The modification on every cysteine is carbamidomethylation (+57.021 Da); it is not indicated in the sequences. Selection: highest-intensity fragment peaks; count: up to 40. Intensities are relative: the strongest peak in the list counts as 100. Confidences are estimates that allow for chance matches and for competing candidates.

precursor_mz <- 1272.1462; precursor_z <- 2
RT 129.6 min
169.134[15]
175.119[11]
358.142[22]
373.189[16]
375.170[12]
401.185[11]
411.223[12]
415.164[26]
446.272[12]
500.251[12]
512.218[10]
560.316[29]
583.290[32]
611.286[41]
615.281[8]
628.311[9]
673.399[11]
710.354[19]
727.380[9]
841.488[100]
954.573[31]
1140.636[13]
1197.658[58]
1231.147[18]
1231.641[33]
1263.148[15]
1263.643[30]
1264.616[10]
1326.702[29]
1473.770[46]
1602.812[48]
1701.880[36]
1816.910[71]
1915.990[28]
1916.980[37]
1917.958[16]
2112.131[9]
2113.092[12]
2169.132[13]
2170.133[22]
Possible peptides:
1. QVM[+15.9949]GPVVDVEFEGGELPAINSALR (0.99)
Elemental formula: C111H179N29O37S
Calculated monoisotopic mass: 2542.2737 Da
Error: +1.6 ppm
Explained intensity: 82%
Taxon: Bdellovibrio bacteriovorus
Neutral mass: 2542.278 Da
What each peak is: y1 = 175.119, b3-NH3 = 358.142, b3 = 375.170, internal-VM[+15.9949]GP = 401.185, internal-PVVD = 411.223, b4-NH3 = 415.164, y4 = 446.272, b5-NH3 = 512.218, y5 = 560.316, b6-NH3 = 611.286, b6 = 628.311, y6 = 673.399, b7-NH3 = 710.354, b7 = 727.380, y8 = 841.488, y9 = 954.573, y11 = 1140.636, y12 = 1197.658, parent-H2O^2 = 1263.148, parent-H2O^2 13C = 1263.643, y13 = 1326.702, y14 = 1473.770, y15 = 1602.812, y16 = 1701.880, y17 = 1816.910, y18 = 1915.990, y18 13C = 1916.980, y21 = 2169.132, y21 13C = 2170.133

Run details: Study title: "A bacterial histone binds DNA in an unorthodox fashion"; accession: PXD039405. Recorded for this sample: organism: Bdellovibrio bacteriovorus; material: cells; extract: whole cell extract; method: Q Exactive, HCD, 120 min gradient. Enzymatic digestion was performed using trypsin. Fragment ions were generated by HCD.